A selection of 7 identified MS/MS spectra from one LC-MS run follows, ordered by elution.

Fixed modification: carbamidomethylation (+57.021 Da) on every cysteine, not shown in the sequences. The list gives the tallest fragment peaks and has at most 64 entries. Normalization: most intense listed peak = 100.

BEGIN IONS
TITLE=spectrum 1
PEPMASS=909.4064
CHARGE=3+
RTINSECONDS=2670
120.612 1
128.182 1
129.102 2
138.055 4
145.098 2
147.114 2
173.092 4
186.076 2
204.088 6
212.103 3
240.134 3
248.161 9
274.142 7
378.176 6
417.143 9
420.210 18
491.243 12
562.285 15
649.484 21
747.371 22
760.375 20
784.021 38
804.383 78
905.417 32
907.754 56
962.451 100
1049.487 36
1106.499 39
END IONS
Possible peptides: {"TATAGTEVQQDTDTNSGSGTGGGAAAGDTK": 0.90}
Backbone bonds with an ion: 13 of 29
Ion assignments: 147.11 y1+; 248.16 y2+; 420.21 y4+; 491.24 y5+; 562.29 y6+; 747.37 y9+; 804.38 y10+; 905.42 y11+; 962.45 y12+; 1049.49 y13+; 1106.50 y14+; 173.09 b2+; 274.14 b3+; 129.10 y1-H2O+; 145.10 a2+

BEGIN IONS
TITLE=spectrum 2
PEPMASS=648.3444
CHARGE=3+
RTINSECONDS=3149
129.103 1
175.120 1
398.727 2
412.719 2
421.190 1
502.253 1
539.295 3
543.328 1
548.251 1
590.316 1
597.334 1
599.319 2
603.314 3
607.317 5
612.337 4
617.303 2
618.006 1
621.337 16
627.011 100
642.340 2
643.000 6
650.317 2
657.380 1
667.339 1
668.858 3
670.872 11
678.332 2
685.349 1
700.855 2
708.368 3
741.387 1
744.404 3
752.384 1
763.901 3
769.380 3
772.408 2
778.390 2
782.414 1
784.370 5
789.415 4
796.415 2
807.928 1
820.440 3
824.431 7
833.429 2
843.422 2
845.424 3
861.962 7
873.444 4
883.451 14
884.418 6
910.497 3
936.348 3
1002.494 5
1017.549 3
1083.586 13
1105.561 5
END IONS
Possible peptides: {"RM(ox)LGETRPLESNPGTLR": 0.99}
Backbone bonds with an ion: 8 of 16
Ion assignments: 175.12 y1+; 543.33 y5+; 744.40 y7+; 873.44 y8+; 1083.59 y10+; 670.87 y12++; 763.90 y14++; 820.44 y15++; 700.86 b12++; 539.30 b5-CH4SO+; 843.42 b7-NH3+; 769.38 b14-NH3++; 627.01 parent-CH4SO+++; 642.34 parent-H2O+++

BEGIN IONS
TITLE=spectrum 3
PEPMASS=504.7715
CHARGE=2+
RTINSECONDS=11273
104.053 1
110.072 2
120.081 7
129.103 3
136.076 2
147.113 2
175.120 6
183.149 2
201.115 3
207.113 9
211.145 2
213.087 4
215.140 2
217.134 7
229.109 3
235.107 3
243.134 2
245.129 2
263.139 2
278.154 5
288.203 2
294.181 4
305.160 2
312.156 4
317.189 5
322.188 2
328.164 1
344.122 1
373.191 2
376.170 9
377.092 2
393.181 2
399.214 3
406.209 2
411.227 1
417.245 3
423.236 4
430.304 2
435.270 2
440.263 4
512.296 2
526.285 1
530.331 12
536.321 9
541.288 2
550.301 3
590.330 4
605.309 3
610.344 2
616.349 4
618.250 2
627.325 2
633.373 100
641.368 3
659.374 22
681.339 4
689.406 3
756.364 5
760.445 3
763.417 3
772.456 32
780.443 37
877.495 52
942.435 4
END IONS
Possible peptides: {"MPFPLTFR": 0.99}
Backbone bonds with an ion: 7 of 7
Ion assignments: 175.12 y1+; 322.19 y2+; 423.24 y3+; 536.32 y4+; 633.37 y5+; 317.19 y5++; 780.44 y6+; 877.50 y7+; 376.17 b3+; 305.16 y2-NH3+; 406.21 y3-NH3+; 616.35 y5-NH3+; 763.42 y6-NH3+; 183.15 internal PL-CO; 211.15 internal PL; 215.14 internal LT; 217.13 internal PF-CO; 245.13 internal PF; 104.05 imm(M); 120.08 imm(F)
Likely also present: SFLEILER/2 at m/z 503.78, with 235.11 b2+; 417.25 y3+; 530.33 y4+; 659.37 y5+; 772.46 y6+

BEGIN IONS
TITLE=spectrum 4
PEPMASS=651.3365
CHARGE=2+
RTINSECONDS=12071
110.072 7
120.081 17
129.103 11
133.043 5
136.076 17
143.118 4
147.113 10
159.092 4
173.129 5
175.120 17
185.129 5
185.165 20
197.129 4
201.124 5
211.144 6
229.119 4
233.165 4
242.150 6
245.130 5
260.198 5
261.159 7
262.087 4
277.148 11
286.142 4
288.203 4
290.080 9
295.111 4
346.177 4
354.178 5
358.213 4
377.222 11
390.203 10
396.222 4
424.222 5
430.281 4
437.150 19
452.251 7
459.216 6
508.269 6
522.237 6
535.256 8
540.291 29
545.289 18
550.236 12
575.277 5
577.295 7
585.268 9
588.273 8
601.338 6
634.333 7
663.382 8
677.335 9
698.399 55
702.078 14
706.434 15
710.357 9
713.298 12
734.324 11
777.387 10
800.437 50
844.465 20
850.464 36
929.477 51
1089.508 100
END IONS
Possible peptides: {"VLCEFLYMVK": 0.99}
Backbone bonds with an ion: 6 of 9
Ion assignments: 147.11 y1+; 377.22 y3+; 540.29 y4+; 800.44 y6+; 929.48 y7+; 1089.51 y8+; 129.10 y1-H2O+; 185.17 a2+; 390.20 internal EFL; 424.22 internal FLY; 437.15 internal CEF; 550.24 internal LCEF; 120.08 imm(F); 133.04 imm(C(cam)); 136.08 imm(Y)

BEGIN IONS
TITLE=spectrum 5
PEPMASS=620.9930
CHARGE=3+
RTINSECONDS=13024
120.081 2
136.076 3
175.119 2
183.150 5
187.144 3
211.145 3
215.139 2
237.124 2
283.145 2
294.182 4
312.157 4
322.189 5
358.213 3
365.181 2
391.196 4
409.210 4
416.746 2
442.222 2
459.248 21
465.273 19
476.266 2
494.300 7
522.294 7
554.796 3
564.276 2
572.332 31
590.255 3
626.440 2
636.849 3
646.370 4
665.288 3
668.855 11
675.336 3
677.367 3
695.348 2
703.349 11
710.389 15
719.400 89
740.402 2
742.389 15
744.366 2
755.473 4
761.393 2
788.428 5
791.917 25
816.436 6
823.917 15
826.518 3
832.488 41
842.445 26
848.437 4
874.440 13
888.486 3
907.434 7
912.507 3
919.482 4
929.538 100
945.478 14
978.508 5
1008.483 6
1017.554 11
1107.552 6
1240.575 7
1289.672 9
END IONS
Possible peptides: {"ITYFLDRPDVM(ox)SLFK": 0.90}
Backbone bonds with an ion: 8 of 14
Ion assignments: 294.18 y2+; 494.30 y4+; 740.40 y6+; 554.80 y9++; 668.86 y11++; 742.39 y12++; 823.92 y13++; 874.44 y14++; 215.14 b2+; 888.49 y8-CH4SO+; 636.85 y11-CH4SO++; 710.39 y12-CH4SO++; 791.92 y13-CH4SO++; 842.45 y14-CH4SO++; 675.34 b11-H2O++; 187.14 a2+; 120.08 imm(F); 136.08 imm(Y)

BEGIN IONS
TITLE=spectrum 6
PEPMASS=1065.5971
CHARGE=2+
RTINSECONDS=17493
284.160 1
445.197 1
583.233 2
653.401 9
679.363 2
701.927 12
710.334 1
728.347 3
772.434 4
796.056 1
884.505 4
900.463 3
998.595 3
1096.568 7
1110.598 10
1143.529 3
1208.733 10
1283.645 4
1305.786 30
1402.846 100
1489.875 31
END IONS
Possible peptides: {"SLEDPVSPPPLLLLQLQDR": 0.90}
Backbone bonds with an ion: 7 of 18
Ion assignments: 772.43 y6+; 998.60 y8+; 1208.73 y10+; 1305.79 y11+; 653.40 y11++; 1402.85 y12+; 701.93 y12++; 1489.88 y13+; 445.20 b4+; 728.35 b7+; 710.33 b7-H2O+; 284.16 internal PVS

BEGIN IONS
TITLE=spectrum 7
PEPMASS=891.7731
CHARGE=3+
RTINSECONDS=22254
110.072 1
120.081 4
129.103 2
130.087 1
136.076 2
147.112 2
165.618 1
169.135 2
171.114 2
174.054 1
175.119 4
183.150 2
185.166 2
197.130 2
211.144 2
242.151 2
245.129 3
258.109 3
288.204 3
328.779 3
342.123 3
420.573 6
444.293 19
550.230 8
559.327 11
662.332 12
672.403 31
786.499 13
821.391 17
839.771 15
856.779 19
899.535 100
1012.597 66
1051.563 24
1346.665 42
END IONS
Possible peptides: {"EEGSEQAPLM(ox)SEDELINIIDGVLR": 0.90}
Backbone bonds with an ion: 6 of 23
Ion assignments: 175.12 y1+; 288.20 y2+; 444.29 y4+; 559.33 y5+; 672.40 y6+; 899.54 y8+; 183.15 internal PL-CO; 211.14 internal PL; 258.11 internal EQ

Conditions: Organisms in this study: Homo sapiens and Toxoplasma gondii RH. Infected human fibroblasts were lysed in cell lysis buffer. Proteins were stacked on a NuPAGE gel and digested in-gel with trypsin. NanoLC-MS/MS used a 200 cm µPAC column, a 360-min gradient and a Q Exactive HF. Sample conditions: strain: RH AP2XII-1 mAID / AP2XI-2 mAID; material: infected human foreskin fibroblast cells; genotype: AP2XII-1 and AP2XI-2 conditional double knockdown (auxin-inducible degron); treatment: indole-3-acetic acid (AP2 depletion); time: 48 h; medium: DMEM with 10% fetal bovine serum. Protease used: trypsin. Measured on Q Exactive HF.